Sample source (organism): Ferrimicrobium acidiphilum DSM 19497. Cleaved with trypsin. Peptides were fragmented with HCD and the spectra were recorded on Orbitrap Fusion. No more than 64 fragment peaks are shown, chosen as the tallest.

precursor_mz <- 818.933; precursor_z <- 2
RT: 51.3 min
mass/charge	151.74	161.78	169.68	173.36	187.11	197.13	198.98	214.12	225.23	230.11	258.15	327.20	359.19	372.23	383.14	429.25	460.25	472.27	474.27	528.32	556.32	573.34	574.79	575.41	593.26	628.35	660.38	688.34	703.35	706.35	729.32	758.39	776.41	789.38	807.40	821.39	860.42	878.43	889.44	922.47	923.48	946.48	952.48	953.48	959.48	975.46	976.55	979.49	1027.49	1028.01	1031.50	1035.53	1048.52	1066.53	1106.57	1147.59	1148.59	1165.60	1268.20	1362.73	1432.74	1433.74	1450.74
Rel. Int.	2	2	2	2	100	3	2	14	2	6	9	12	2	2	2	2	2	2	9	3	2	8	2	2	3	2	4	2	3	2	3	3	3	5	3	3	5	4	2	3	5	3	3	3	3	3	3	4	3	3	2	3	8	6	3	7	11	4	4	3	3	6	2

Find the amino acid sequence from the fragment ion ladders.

Precursor (2+) at m/z 818.933: neutral mass 1635.851 Da.

The y-ion series, read from the C-terminus, with a start of 19.018 (water plus a proton):
y2 187.11: +168.09 = tentatively A + P, order unknown
y3 258.15: +71.04 = A
y4 359.19: +101.04 = T
y5 472.27: +113.08 = L/I
Remaining mass between the last y ion and MH+: 1164.59 = residues left unassigned

b series, reading in from the N-terminus, initial value a proton (1.007):
b2 214.12: +213.11 = tentatively G + R, or N + V, order unknown
b3 327.20: +113.08 = L/I
b4 474.27: +147.07 = F
b5 573.34: +99.07 = V
b6 660.38: +87.04 = S
b8 922.47: +262.09 = tentatively D + F, or M + M, order unknown
b9 979.49: +57.02 = G
b10 1066.53: +87.04 = S
b11 1165.60: +99.07 = V

That gives (213.11 Da)LFVS(262.09 Da)GSVLTA(168.09 Da); these steps do not settle the rest. Any L could be I.

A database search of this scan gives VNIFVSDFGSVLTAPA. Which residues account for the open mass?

Gap 213.11 -> VN (213.111)
Gap 262.09 -> DF (262.095)
Gap 168.09 -> PA (168.090)
Its calculated mass is 1635.851 Da, and the precursor gives 1635.851.

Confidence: 0.99
Peak annotations: 187.11 [y2 +PA]; 258.15 [y3 +A]; 359.19 [y4 +T]; 472.27 [y5 +L]; 214.12 [b2 +VN]; 327.20 [b3 +I]; 474.27 [b4 +F]; 573.34 [b5 +V]; 660.38 [b6 +S]; 922.47 [b8 +DF]; 979.49 [b9 +G]; 1066.53 [b10 +S]; 1165.60 [b11 +V]; 1450.74 [b14 +LTA]; 959.48 [y10-H2O]; 556.32 [b5-NH3]; 1048.52 [b10-H2O]; 1147.59 [b11-H2O]; 1432.74 [b14-H2O]; 1433.74 [b14-NH3]